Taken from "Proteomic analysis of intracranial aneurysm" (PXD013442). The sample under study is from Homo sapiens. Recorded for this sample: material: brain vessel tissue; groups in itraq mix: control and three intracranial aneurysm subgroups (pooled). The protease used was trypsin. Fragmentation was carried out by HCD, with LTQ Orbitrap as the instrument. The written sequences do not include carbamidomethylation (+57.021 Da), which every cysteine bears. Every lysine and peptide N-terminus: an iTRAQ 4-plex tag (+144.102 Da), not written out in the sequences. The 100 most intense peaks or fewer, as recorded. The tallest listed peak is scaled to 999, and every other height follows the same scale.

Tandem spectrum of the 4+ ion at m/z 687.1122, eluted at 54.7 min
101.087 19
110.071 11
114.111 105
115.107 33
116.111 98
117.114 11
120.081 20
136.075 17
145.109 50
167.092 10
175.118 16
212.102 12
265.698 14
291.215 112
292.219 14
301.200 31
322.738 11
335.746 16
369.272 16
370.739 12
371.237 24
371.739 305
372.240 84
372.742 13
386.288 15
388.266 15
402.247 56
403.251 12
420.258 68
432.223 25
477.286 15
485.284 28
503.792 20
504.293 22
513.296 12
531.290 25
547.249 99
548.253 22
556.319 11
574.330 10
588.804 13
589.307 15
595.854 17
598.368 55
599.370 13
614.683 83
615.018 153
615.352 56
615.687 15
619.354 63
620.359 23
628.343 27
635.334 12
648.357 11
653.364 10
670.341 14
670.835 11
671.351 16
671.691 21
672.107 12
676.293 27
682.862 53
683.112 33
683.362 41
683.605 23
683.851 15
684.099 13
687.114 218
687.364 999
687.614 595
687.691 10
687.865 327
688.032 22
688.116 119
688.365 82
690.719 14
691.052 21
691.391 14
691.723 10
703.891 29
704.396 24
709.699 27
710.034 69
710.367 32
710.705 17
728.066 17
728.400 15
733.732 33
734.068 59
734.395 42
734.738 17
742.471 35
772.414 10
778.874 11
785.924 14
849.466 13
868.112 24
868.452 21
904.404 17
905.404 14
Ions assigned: y1 +K 291.215, y2 +E 420.258, y4 +AQ 619.354, y6^2+ +KD 503.792, y8^2+ +AL 595.854, y10^2+ +SE 703.891, y12^3+ +KY 614.683, y14^3+ +LD 690.719, y15^3+ +E 733.732, b3 +GTE 432.223, b4 +D 547.249, b5 +E 676.293, b7 +LD 904.404, b8^2+ +K 588.804, b9^2+ +Y 670.341, b14^3+ 671.351, b15^3+ +D 709.699, y2-18 402.247, y3-17 531.290, p-17^4+ 682.862, p^4+ 687.114, Imm-Y 136.075, tag ion 145.109, reporter ion 114.111, reporter ion 115.107, reporter ion 116.111, reporter ion 117.114, y1 13C 292.219, y2-18 13C 403.251, y6^2+ 13C 504.293, b4 13C 548.253, b8^2+ 13C 589.307, y12^3+ 13C 615.018, y12^3+ 13C2 615.352, y12^3+ 13C3 615.687, y4 13C 620.359, b14^3+ 13C 671.691, p-17^4+ 13C 683.112, p-17^4+ 13C2 683.362, y14^3+ 13C 691.052, y14^3+ 13C2 691.391, y14^3+ 13C3 691.723, y10^2+ 13C 704.396, y15^3+ 13C 734.068, b7 13C 905.404
Peptide candidates:
- GTEDELDKYSEALKDAQEK	near certain, 99%
Mods: only the fixed ones
Molecular formula: C107[13C]12H193N27[15N]4O42
Monoisotopic mass: 2744.4203 Da
Mass error: -0.2 ppm
Cleavages seen: 12 of 18
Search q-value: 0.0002
Precursor neutral mass: 2744.420 Da
Residues whose order the peaks leave open: G1-E3, L6-D7, S10-E11, A12-L13, A16-Q17